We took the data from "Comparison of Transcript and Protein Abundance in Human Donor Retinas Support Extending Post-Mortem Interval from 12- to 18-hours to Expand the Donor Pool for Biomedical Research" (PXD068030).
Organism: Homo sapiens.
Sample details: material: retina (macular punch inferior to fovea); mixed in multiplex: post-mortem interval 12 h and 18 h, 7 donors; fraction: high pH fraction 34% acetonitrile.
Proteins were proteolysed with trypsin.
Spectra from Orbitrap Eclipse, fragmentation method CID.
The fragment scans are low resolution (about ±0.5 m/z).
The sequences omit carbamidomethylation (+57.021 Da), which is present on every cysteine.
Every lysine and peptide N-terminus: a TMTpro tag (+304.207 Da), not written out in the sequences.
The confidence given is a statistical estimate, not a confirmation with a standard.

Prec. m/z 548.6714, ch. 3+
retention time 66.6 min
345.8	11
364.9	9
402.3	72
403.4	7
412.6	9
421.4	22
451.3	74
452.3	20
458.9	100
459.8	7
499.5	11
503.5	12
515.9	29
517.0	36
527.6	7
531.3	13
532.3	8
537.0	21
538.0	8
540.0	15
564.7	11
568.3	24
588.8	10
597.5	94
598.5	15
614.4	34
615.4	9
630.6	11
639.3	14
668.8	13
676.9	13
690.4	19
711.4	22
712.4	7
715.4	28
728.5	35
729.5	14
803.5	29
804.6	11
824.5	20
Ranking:
1) ASNLLLNYK, very strong
Precursor error: +1.2 ppm
Intensity explained: 68%
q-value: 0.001
Protein: Serine/threonine-protein kinase VRK1 (VRK1, Q99986)
Position in protein: 180-188
Fragment ions: 345.8 -> b4^2 | 364.9 -> y3^2 | 402.3 -> b5^2 | 421.4 -> y4^2 | 451.3 -> y1 | 452.3 -> y1 M+1 | 458.9 -> b6^2 | 515.9 -> b7^2 | 597.5 -> b8^2 | 614.4 -> y2 | 615.4 -> y2 M+1 | 690.4 -> b4 | 711.4 -> y3-17 | 712.4 -> y3-17 M+1 | 728.5 -> y3 | 729.5 -> y3 M+1 | 803.5 -> b5 | 804.6 -> b5 M+1 | 824.5 -> y4-17